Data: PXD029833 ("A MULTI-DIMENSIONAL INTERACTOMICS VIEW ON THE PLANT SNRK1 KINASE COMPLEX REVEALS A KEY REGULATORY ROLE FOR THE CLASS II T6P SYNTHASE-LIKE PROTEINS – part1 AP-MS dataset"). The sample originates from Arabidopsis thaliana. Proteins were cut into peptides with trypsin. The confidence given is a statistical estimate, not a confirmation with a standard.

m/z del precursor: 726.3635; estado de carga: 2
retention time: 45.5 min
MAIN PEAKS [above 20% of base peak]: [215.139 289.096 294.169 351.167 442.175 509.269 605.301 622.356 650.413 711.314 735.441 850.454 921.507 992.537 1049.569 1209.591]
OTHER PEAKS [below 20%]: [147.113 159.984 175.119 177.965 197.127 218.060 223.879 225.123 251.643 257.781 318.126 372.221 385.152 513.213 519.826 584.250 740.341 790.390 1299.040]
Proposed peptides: {"ELC(cam)GAADLISQFK": "high, 99%"}
Modified residues: carbamidomethylation on C3
Formula: C63H102N16O21S
Calculated monoisotopic mass: 1450.7126 Da
Bond coverage: 9 of 12
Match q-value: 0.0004
Precursor neutral mass: 1450.712 Da
Fragment ions: 147.113: y1, 509.269: y4, 622.356: y5, 735.441: y6, 850.454: y7, 921.507: y8, 992.537: y9, 1049.569: y10, 1209.591: y11, 605.301: y11^2+, 225.123: b2-H2O, 385.152: b3-H2O, 442.175: b4-H2O, 513.213: b5-H2O, 584.250: b6-H2O, 215.139: a2, 218.060: internal C(cam)G, 289.096: internal C(cam)GA